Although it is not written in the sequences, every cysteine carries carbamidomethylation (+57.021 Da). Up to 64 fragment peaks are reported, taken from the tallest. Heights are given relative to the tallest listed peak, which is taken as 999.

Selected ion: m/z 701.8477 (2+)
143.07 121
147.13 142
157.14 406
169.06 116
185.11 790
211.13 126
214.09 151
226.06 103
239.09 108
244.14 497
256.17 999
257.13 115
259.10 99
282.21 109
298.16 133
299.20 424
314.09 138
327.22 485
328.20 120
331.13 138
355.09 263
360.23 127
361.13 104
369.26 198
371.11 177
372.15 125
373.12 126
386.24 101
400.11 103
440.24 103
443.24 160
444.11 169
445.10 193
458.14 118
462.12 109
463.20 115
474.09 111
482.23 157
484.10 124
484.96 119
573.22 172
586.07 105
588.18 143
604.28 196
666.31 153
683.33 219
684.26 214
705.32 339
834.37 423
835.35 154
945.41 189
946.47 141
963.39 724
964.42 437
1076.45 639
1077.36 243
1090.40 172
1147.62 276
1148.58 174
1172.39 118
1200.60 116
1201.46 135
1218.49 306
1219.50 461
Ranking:
- LAAAIEETCAEPK, probability 99%
PTMs: only the fixed ones; Molecular formula: C59H99N15O22S; Error: -0.1 ppm; Bond coverage: 11 of 12; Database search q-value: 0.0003; Observed mass: 1401.681 Da; Stretches of unproven order: L1-A2
Peak labels:
| m/z | ion |
|---|---|
| 147.13 | y1 |
| 244.14 | y2 |
| 373.12 | y3 |
| 444.11 | y4 |
| 604.28 | y5 |
| 705.32 | y6 |
| 834.37 | y7 |
| 963.39 | y8 |
| 482.23 | y8++ |
| 1076.45 | y9 |
| 1147.62 | y10 |
| 1218.49 | y11 |
| 185.11 | b2 |
| 256.17 | b3 |
| 327.22 | b4 |
| 440.24 | b5 |
| 226.06 | y2-H2O |
| 945.41 | y8-H2O |
| 1200.60 | y11-H2O |
| 157.14 | a2 |
| 299.20 | a4 |
| 835.35 | y7 iso1 |
| 946.47 | y8-H2O iso1 |
| 964.42 | y8 iso1 |
| 1077.36 | y9 iso1 |
| 1148.58 | y10 iso1 |

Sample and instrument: The sample analysed here came from Solanum lycopersicum. Plastoglobules were isolated from chloroplasts of mature green tomato fruit and chromoplasts of ripe red fruit. Their proteomes were compared to test whether chromoplast plastoglobules act as a carotenoid biosynthesis platform. Two independent biological replicates were analysed per plastid type. Proteins were proteolysed with trypsin. The mass spectrometer was Orbitrap Exploris 480. Fragments were measured at unit resolution, so match them within 0.5 m/z.